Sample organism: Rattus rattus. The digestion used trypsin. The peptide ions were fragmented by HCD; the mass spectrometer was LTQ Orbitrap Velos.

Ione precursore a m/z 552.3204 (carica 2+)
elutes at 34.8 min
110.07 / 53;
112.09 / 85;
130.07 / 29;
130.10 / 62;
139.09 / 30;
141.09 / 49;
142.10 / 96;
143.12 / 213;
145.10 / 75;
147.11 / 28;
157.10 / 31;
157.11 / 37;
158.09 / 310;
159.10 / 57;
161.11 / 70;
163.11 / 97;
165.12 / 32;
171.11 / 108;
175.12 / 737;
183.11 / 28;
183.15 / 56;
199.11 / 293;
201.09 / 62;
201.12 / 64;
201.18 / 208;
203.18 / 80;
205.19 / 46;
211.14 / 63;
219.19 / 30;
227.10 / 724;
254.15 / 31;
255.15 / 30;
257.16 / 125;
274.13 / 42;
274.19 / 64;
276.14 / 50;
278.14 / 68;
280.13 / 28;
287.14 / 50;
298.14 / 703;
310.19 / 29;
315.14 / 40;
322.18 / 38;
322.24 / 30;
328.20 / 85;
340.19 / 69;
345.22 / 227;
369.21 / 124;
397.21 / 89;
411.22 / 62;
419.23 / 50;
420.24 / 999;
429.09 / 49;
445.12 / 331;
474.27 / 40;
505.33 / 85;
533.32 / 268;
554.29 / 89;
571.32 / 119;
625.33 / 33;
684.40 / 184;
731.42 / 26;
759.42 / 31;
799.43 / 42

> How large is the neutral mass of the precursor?
The neutral mass is 1102.626 Da, from (m/z − 1.00728) × 2.

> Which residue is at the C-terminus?
R, that is, arginine.

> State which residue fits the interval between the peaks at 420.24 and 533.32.
Delta = 113.08; match: leucine or isoleucine (L/I) (residue mass 113.08).

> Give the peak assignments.
175.12: y1, 274.19: y2, 345.22: y3, 474.27: y4, 571.32: y5, 684.40: y6, 420.24: b1, 533.32: b2, 759.42: b4, 157.11: y1-18, 158.09: y1-17, 257.16: y2-17, 328.20: y3-17, 554.29: y5-17, 505.33: a2, 731.42: a4, 143.12: internal AV-28, 171.11: internal AV, 183.15: internal LP-28, 199.11: internal PE-28, 201.09: internal EA, 211.14: internal LP, 227.10: internal PE, 280.13: internal PEA-18, 298.14: internal PEA, 322.18: internal LPE-18, 340.19: internal LPE, 397.21: internal PEAV, 411.22: internal LPEA, 112.09: immonium R-17

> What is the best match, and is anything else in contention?
[iTRAQ8plex]-DLPEAVR (firm)

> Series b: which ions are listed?
b1, b2 and b4.

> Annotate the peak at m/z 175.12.
m/z 175.12 is assigned as y1, that is, the last residue (R), charge 1+.

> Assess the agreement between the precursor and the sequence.
The expected m/z is 552.3217, making the error -2.4 ppm.